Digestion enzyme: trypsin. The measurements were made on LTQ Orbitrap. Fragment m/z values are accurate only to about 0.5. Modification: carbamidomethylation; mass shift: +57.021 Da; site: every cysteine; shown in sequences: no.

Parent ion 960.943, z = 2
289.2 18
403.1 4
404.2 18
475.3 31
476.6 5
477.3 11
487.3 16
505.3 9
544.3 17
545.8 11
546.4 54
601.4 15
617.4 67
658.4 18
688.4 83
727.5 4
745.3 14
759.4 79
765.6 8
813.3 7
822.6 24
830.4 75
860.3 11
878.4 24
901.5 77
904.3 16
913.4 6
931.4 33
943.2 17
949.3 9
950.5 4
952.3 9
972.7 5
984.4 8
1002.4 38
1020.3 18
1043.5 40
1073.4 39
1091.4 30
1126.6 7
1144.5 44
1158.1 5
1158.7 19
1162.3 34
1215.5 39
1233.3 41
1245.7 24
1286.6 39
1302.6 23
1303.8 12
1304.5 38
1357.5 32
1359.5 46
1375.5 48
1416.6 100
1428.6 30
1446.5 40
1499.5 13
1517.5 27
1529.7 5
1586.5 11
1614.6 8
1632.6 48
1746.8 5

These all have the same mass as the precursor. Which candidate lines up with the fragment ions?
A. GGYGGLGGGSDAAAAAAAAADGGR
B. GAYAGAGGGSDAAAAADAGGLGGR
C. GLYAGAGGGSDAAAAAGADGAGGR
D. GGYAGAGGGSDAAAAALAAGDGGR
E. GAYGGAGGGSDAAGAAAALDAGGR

A
Matching the b and y ions to the spectrum gives 34 for A, 4 for B, 3 for C, 8 for D and 6 for E.

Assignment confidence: near certain, 99%
Annotation: y(3) 289.2; y(4) 404.2; y(5) 475.3; a(6) 477.3; b(6)-H2O 487.3; b(6) 505.3; b(7)-H2O 544.3; y(6) 546.4; b(8)-H2O 601.4; y(7) 617.4; b(9)-H2O 658.4; y(8) 688.4; b(10)-H2O 745.3; y(9) 759.4; y(19)++ 765.6; y(21)++ 822.6; y(10) 830.4; b(11)-H2O 860.3; b(11) 878.4; y(11) 901.5; y(22)++ 904.3; b(12)-H2O 931.4; b(12) 949.3; b(12) isotope 950.5; y(12) 972.7; b(13)-H2O 1002.4; b(13) 1020.3; y(13) 1043.5; b(14)-H2O 1073.4; b(14) 1091.4; b(15)-H2O 1144.5; y(14) 1158.7; b(15) 1162.3; b(16)-H2O 1215.5; b(16) 1233.3; y(15) 1245.7; b(17)-H2O 1286.6; y(16) 1302.6; b(17) 1304.5; b(18)-H2O 1357.5; y(17) 1359.5; b(18) 1375.5; y(18) 1416.6; b(19)-H2O 1428.6; b(19) 1446.5; b(20) 1517.5; y(19) 1529.7; y(20) 1586.5; b(21)-H2O 1614.6; b(21) 1632.6; b(23) 1746.8